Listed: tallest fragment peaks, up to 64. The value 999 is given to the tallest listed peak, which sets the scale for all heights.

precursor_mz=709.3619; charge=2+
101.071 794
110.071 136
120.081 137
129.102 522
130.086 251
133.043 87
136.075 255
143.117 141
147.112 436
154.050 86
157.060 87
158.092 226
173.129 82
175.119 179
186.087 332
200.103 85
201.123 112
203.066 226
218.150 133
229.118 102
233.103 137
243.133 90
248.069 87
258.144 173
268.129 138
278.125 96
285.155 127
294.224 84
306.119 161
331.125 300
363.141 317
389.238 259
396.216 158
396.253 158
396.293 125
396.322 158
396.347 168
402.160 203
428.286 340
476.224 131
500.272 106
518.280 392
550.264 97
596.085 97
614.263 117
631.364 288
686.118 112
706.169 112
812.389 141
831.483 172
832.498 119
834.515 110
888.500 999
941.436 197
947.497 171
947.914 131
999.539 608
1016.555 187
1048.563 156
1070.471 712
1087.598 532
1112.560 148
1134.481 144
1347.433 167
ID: SDQAQGSLIELEK, 99%
Matched intensity: 47%
Cleavages seen: 9 of 12
Stretches of unproven order: S1-D2, S7-L8, L11-E12
Assignments:
* 101.071 = imm Q
* 129.102 = y1-H2O
* 130.086 = y1-NH3
* 147.112 = y1
* 203.066 = b2
* 258.144 = y2-H2O
* 331.125 = b3
* 389.238 = y3
* 402.160 = b4
* 500.272 = y4-H2O
* 518.280 = y4
* 631.364 = y5
* 831.483 = y7
* 888.500 = y8
* 999.539 = y9-NH3
* 1016.555 = y9
* 1087.598 = y10

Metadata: Origin (species): Schistosoma mansoni. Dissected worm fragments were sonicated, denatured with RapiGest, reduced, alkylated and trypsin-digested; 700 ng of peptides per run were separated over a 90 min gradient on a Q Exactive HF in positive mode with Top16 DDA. Sample details: material: esophageal fragment of adult worm; time: adult, 45 days after mouse infection. The protease here was trypsin. Instrument: Q Exactive HF.